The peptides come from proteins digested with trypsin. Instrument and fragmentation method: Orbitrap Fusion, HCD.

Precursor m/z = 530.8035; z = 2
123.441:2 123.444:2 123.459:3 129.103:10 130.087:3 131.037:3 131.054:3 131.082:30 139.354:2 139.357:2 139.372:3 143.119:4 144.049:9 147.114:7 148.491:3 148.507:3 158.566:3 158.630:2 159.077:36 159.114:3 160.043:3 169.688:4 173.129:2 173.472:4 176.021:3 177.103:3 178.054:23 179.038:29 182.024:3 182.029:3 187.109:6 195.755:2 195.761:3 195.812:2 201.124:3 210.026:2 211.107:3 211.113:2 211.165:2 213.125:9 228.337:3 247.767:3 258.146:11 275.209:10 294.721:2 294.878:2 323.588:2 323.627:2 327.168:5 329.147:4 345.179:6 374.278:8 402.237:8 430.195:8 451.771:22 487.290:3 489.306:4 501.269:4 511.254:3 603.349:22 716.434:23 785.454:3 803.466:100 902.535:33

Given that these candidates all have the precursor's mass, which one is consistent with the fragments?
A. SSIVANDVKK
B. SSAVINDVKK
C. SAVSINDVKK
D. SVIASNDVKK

C, SAVSINDVKK. The counts of b and y ions that match are 6 for A, 8 for B, 14 for C and 7 for D.

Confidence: 0.99
Peaks accounted for:
| m/z | ion |
|---|---|
| 129.103 | y1-H2O |
| 130.087 | y1-NH3 |
| 131.082 | a2 |
| 147.114 | y1 |
| 159.077 | b2 |
| 159.114 | internal-VS-CO |
| 173.129 | internal-SI-CO |
| 187.109 | internal-VS |
| 201.124 | internal-SI |
| 258.146 | b3 |
| 275.209 | y2 |
| 327.168 | b4-H2O |
| 329.147 | internal-NDV |
| 345.179 | b4 |
| 374.278 | y3 |
| 402.237 | y7 2+ |
| 430.195 | internal-SIND |
| 451.771 | y8 2+ |
| 487.290 | y9 2+ |
| 489.306 | y4 |
| 603.349 | y5 |
| 716.434 | y6 |
| 785.454 | y7-H2O |
| 803.466 | y7 |
| 902.535 | y8 |